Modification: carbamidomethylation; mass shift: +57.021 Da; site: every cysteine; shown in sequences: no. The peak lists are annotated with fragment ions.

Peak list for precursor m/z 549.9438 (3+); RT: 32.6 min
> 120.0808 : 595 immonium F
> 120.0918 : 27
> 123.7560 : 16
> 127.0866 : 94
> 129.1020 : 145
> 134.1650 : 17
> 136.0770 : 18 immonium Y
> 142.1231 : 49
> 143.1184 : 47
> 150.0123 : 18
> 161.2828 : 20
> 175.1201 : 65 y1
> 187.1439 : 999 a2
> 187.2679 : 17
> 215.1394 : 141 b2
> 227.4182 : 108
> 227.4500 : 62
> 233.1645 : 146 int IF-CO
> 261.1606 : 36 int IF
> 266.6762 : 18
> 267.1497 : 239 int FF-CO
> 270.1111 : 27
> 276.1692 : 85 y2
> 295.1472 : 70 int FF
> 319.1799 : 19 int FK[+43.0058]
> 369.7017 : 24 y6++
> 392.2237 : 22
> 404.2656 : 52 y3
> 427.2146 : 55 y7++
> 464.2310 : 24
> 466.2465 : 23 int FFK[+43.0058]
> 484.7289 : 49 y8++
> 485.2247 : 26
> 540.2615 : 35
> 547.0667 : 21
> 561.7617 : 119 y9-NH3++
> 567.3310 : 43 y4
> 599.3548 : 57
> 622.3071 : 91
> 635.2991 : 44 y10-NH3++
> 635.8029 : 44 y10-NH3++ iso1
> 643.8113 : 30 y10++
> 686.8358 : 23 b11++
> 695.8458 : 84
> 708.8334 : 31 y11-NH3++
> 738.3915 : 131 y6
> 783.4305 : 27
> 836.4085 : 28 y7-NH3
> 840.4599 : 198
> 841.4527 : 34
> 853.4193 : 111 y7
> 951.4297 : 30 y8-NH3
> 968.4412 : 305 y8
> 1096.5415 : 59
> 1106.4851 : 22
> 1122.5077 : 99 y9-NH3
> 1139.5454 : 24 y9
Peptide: TIFFK[+43.0058]DDGNYKTR, 55% / [+43.0058]-TIFFKDDGNYKTR, 30%
The site of the modification is ambiguous.
Measured neutral mass: 1646.810 Da

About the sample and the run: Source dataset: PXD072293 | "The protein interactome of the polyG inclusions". Taxonomy: Homo sapiens. Experimental condition: strain: HEK293T; material: cells; genotype: nuclear polyG-EGFP overexpression; treatment: transfection with polyG-EGFP plasmid; time: 48 hours post transfection; extract: purified sarcosyl-insoluble inclusion fraction. Proteins were subjected to digestion with trypsin. Fragmentation: HCD; instrument: timsTOF Pro.